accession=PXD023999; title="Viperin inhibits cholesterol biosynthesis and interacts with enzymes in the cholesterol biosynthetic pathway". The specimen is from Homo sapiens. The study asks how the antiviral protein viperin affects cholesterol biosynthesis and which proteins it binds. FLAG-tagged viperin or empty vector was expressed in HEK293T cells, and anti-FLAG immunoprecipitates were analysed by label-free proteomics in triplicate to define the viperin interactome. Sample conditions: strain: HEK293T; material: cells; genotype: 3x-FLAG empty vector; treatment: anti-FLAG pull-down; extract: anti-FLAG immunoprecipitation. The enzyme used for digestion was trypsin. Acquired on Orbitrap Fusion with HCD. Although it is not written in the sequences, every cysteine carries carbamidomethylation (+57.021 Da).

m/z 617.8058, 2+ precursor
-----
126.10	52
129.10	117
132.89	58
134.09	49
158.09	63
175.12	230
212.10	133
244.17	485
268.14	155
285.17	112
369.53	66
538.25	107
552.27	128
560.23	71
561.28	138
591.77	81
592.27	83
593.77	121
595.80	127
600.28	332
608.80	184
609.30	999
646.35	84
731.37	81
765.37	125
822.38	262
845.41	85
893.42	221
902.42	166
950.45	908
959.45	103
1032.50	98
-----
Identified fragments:
  175.12 y1 +R
  561.28 y7
  765.37 y9 +GF
  822.38 y10 +G
  893.42 y11 +A
  950.45 y12 +G
  285.17 b2 +NR[+14.0157]
  731.37 b8
  845.41 b10 +GG
  902.42 b11 +G
  959.45 b12 +G
  158.09 y1-17
  552.27 y13-17^2
  268.14 b2-17
  608.80 prec-18^2
  609.30 prec-17^2
What it could be:
1) NR[+14.0157]GAGGFGGGGGTR	90%
Modifications: methylation on R2 | Mass error: +0.6 ppm | Bonds covered: 10 of 13 | Taxon: Homo sapiens | Order not fixed by the main ion series: N1-R2, G6-F7